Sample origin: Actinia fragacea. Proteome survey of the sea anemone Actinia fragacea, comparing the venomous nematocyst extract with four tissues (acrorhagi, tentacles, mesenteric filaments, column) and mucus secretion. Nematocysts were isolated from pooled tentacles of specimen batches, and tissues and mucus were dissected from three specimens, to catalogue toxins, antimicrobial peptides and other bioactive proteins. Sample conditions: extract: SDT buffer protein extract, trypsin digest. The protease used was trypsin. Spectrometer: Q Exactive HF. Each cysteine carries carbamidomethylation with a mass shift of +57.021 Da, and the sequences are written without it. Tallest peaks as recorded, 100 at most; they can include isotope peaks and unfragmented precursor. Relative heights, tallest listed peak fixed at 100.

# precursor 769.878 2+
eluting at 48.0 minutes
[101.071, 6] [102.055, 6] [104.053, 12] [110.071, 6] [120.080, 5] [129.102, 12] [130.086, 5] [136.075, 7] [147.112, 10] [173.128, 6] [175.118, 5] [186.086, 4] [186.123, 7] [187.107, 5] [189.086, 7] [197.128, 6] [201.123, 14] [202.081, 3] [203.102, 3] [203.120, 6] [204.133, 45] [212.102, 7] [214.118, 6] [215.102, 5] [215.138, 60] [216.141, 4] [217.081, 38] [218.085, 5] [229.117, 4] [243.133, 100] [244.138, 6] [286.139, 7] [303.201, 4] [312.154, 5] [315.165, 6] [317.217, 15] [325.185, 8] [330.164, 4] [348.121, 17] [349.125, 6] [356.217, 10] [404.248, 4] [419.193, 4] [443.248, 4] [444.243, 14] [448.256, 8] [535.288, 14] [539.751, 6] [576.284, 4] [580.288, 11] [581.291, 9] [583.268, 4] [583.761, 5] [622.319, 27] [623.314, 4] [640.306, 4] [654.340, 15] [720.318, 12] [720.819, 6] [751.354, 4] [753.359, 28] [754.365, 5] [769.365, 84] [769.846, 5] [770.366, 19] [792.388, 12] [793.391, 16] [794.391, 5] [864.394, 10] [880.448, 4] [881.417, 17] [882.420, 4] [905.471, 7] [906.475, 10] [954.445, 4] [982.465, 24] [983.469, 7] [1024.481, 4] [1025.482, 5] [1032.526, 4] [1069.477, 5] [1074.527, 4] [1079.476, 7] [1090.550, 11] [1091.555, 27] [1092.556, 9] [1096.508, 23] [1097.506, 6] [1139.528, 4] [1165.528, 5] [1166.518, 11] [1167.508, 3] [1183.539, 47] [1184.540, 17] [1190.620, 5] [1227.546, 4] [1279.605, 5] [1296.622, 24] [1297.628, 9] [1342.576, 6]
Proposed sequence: LELSNTQMSSMIGK
Assignment confidence: high, 99%
Could also be: none close
PTMs: none
Intensity explained: 57%
Protein: Tropomodulin-1-like (LOC116299878, A0A6P8IEN3)
Residues: 236-249
Observed mass: 1537.741 Da
Specificity: one end was not made by the enzyme
Residues the ladder does not order: L1-E2
Identified fragments: 147.112 y1, 204.133 y2, 317.217 y3, 448.256 y4, 535.288 y5, 622.319 y6, 753.359 y7, 881.417 y8, 982.465 y9, 1096.508 y10, 1183.539 y11, 1296.622 y12, 243.133 b2, 356.217 b3, 443.248 b4, 129.102 y1-H2O, 130.086 y1-NH3, 186.123 y2-H2O, 187.107 y2-NH3, 864.394 y8-NH3, 1079.476 y10-NH3, 539.751 y10-H2O++, 1165.528 y11-H2O, 1166.518 y11-NH3, 583.268 y11-H2O++, 583.761 y11-NH3++, 1279.605 y12-NH3, 640.306 y12-NH3++, 215.138 a2, 173.128 internal LS-CO, 201.123 internal LS, 202.081 internal SN, 312.154 internal ELS-H2O, 315.165 internal LSN, 330.164 internal ELS, 419.193 internal SSMI, 101.071 immonium Q, 102.055 immonium E, 104.053 immonium M, 216.141 a2 isotope, 244.138 b2 isotope, 754.365 y7 isotope, 882.420 y8 isotope, 983.469 y9 isotope, 1097.506 y10 isotope, 1184.540 y11 isotope, 1297.628 y12 isotope